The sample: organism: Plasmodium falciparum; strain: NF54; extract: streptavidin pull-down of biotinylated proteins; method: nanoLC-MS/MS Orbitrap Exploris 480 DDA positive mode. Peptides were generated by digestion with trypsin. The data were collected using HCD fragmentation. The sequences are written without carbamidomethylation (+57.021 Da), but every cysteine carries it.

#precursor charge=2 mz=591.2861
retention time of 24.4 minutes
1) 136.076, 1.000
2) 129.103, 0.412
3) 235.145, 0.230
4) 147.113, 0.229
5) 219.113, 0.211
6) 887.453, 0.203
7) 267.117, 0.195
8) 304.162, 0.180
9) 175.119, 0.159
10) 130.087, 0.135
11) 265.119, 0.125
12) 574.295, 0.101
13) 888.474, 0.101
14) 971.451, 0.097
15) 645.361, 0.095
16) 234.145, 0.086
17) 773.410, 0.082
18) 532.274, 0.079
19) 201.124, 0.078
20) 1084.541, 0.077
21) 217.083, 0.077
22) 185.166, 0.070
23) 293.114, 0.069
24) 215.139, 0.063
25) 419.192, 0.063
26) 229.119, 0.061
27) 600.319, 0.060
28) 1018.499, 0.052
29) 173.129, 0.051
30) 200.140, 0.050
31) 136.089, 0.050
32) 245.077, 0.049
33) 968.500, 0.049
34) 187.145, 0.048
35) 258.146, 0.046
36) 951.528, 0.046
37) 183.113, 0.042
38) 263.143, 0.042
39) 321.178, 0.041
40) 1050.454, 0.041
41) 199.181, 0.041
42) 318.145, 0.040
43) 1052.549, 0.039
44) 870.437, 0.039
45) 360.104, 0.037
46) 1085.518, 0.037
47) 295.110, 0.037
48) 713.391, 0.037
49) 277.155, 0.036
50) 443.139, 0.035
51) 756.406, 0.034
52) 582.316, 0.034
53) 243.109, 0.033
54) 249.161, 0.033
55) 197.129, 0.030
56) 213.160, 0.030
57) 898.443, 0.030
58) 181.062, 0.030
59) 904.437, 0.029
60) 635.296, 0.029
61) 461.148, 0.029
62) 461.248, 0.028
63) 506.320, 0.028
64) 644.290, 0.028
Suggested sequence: YMNQLIDER
Match confidence: very high, 99%
Lower-ranked matches: nothing close
Explained intensity: 38%
Interpreted peaks:
136.076 → immonium Y
175.119 → y_1
267.117 → a_2
295.110 → b_2
304.162 → y_2
419.192 → y_3
532.274 → y_4
645.361 → y_5
773.410 → y_6
870.437 → y_7-NH3
887.453 → y_7
1018.499 → y_8